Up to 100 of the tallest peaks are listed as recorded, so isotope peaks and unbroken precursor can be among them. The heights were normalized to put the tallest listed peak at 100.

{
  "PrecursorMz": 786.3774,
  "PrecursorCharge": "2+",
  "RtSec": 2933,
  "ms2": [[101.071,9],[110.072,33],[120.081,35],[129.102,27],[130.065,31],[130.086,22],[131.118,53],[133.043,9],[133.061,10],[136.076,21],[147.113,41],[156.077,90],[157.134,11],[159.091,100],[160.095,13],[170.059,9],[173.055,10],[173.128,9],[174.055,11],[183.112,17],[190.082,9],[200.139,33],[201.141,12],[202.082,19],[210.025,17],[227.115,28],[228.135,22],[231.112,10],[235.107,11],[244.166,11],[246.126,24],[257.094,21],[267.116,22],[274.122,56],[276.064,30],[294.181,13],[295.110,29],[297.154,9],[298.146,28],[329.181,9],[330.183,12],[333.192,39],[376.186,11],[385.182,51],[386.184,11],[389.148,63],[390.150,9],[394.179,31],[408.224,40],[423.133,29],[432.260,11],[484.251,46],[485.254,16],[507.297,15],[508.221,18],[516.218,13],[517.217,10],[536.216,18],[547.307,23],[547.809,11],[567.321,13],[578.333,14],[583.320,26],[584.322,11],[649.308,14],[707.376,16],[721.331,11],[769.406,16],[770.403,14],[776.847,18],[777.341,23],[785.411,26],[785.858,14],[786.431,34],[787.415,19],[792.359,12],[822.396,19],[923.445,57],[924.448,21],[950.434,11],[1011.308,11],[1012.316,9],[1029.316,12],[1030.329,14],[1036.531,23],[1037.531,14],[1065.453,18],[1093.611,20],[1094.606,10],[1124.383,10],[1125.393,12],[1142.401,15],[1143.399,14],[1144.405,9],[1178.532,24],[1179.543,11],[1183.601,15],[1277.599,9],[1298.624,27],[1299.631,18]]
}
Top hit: LC(cam)DFLTDEAVNFK (99%)
Modified residues: carbamidomethylation on C2; Formula: C70H106N16O23S; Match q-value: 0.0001; Residues the ladder does not order: L1-C2
Interpreted peaks:
120.081  Imm-F
129.102  y1-H2O
130.086  y1-NH3
133.043  Imm-C(cam)
147.113  y1
246.126  a2
274.122  b2
294.181  y2
376.186  internal DFL
389.148  b3
390.150  b3 isotope
408.224  y3
423.133  internal C(cam)DF
507.297  y4
508.221  a4
536.216  b4
578.333  y5
649.308  b5
707.376  y6
822.396  y7
923.445  y8
924.448  y8 isotope
1036.531  y9
1037.531  y9 isotope
1065.453  b9
1183.601  y10
1298.624  y11
1299.631  y11 isotope

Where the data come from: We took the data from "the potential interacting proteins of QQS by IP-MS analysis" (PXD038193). Sample from Arabidopsis thaliana. The digesting enzyme was trypsin. The mass spectrometer used was LTQ, with HCD as the fragmentation method.